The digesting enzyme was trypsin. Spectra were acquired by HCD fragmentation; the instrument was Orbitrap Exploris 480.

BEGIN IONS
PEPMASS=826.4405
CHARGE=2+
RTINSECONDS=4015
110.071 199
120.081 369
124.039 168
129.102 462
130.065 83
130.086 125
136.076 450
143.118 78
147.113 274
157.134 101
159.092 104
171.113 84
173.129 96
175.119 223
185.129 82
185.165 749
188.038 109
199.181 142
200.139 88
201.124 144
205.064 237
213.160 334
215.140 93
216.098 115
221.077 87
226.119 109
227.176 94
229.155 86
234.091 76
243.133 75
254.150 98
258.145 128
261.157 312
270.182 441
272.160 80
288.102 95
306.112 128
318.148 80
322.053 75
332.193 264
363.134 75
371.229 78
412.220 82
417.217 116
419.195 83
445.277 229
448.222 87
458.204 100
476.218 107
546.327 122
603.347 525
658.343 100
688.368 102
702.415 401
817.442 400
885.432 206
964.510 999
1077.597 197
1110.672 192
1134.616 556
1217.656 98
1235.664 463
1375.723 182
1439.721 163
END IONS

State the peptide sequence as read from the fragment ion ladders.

In neutral form, the 2+ precursor at m/z 826.4405 has a mass of 1650.866 Da.

y series, reading in from the C-terminus, initial value water plus a proton (19.018):
y1 147.113: +128.095 = K
y2 261.157: +114.044 = N
y3 332.193: +71.036 = A
y4 445.277: +113.084 = L/I
y5 546.327: +101.050 = T
y6 603.347: +57.020 = G
y7 702.415: +99.068 = V
y8 817.442: +115.027 = D
y9 964.510: +147.068 = F
y10 1077.597: +113.087 = L/I
y11 1134.616: +57.019 = G
y12 1235.664: +101.048 = T
y14 1439.721: +204.057 = possibly G + M(+15.99)
From: last y ion; to: whole peptide (MH+); difference: 212.15 = possibly L/I + V

b ladder as read from the N-terminus, with a proton (1.007) as the base:
b2 213.160: +212.153 = possibly L/I + V
b3 270.182: +57.022 = G
b4 417.217: +147.035 = M(+15.99)
b ion 688.368: +271.151 = residues not identified by this step

Result: [gap 212.153]GM(ox)TGLFDVGTLANK, incomplete where a mass is shown. Each L may be isoleucine.

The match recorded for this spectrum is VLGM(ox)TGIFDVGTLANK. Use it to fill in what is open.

- VL: calculated 212.152, observed 212.153
Whole peptide: calculated 1650.865 Da, measured 1650.866.

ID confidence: 99%
Identified fragments:
mz,ion
147.11,y1
261.16,y2
332.19,y3
445.28,y4
546.33,y5
603.35,y6
702.42,y7
817.44,y8
964.51,y9
1077.60,y10
1134.62,y11
1235.66,y12
1439.72,y14
213.16,b2
270.18,b3
417.22,b4
688.37,b7
129.10,y1-H2O
130.09,y1-NH3
1217.66,y12-H2O
1375.72,y14-CH4SO
185.17,a2
143.12,int. LG-CO
157.13,int. LA-CO
171.11,int. LG
185.13,int. LA
205.06,int. GM(ox)
215.14,int. TL
254.15,int. TGI-H2O
258.15,int. VGT
272.16,int. TGI
288.10,int. GM(ox)T-H2O
306.11,int. GM(ox)T
318.15,int. LGM(ox)
363.13,int. GM(ox)TG
371.23,int. VGTL
419.20,int. LGM(ox)T
120.08,Imm-F